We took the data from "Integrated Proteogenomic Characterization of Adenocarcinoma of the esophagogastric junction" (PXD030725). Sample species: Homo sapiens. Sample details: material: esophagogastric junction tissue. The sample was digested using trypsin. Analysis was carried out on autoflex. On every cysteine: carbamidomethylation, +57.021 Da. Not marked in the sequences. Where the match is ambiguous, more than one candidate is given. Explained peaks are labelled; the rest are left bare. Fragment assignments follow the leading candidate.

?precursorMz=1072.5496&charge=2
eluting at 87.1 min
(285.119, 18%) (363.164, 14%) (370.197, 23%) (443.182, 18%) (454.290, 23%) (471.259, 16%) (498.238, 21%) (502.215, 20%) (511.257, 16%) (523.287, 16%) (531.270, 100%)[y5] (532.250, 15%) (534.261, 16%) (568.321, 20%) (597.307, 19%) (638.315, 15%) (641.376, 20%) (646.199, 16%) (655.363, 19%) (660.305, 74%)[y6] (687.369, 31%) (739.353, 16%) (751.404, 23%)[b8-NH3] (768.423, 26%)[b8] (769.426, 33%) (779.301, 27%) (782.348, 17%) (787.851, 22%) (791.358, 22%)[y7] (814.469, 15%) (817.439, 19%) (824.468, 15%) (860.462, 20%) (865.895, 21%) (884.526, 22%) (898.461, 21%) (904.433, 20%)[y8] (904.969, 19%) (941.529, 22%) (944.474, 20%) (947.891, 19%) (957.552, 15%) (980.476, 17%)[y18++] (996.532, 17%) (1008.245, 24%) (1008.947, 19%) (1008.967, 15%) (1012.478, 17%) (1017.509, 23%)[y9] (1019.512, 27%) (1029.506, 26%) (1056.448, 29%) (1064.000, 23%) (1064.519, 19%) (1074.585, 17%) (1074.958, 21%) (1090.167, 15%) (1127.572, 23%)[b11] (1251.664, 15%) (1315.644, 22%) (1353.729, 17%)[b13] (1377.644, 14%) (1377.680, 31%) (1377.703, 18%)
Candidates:
1) LAGQEGLVEMVLLMEPGAMR (good)
Matched intensity: 24%
Cleavages seen: 7 of 19
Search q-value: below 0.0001
Precursor neutral mass: 2143.085 Da